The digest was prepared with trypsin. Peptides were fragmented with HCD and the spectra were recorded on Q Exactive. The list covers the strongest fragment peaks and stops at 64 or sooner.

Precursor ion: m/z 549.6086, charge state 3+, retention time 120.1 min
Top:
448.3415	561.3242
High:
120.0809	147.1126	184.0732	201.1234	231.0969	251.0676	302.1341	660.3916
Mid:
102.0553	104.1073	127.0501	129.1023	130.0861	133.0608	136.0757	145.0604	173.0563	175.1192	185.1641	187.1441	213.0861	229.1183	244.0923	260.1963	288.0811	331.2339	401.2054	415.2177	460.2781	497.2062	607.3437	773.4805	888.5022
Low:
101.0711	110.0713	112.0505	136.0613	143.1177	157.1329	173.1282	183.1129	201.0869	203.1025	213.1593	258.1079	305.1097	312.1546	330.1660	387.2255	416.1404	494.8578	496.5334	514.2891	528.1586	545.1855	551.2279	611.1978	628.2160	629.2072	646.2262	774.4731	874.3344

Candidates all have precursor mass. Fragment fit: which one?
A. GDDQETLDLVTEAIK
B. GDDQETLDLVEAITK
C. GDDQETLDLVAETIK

Choice A (GDDQETLDLVTEAIK). b and y ions with a match: 14 for A, 11 for B and 12 for C.

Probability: 0.99
Interpreted peaks: 147.1126 y1+, 260.1963 y2+, 331.2339 y3+, 460.2781 y4+, 561.3242 y5+, 660.3916 y6+, 773.4805 y7+, 888.5022 y8+, 173.0563 b2+, 288.0811 b3+, 416.1404 b4+, 545.1855 b5+, 646.2262 b6+, 874.3344 b8+, 129.1023 y1-H2O+, 130.0861 y1-NH3+, 607.3437 y11-H2O++, 528.1586 b5-NH3+, 628.2160 b6-H2O+, 629.2072 b6-NH3+, 145.0604 a2+, 302.1341 int. TEA, 312.1546 int. TLD-H2O, 330.1660 int. TLD, 401.2054 int. VTEA, 415.2177 int. TEAI, 101.0711 Q immonium, 102.0553 E immonium